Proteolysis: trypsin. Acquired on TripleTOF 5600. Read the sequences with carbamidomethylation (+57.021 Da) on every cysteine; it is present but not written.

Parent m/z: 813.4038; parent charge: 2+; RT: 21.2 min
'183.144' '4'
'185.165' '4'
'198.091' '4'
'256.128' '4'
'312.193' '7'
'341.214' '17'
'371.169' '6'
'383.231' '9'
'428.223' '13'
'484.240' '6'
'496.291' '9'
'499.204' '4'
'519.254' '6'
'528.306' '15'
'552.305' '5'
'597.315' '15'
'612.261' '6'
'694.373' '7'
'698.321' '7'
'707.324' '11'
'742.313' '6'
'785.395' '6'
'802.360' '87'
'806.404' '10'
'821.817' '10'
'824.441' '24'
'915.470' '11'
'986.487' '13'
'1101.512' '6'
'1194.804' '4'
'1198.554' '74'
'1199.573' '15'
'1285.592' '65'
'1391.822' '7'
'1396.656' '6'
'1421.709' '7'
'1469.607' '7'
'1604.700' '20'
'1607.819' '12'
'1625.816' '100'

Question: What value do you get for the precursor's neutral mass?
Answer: 1624.793 Da = 2 × (m/z − 1.00728).

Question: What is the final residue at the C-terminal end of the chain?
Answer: Residue: arginine (R).

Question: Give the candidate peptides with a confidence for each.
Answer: VLQSPDAIPADSEAGR
Est. probability: 99%

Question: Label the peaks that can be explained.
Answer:
519.254: y5
802.360: y8
986.487: y10
1101.512: y11
1198.554: y12
1285.592: y13
707.324: y14++
341.214: b3
824.441: b8
1396.656: y14-NH3
698.321: y14-H2O++
185.165: a2
1625.816: p
1199.573: y12 isotope

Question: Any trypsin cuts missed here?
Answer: Missed sites: 0.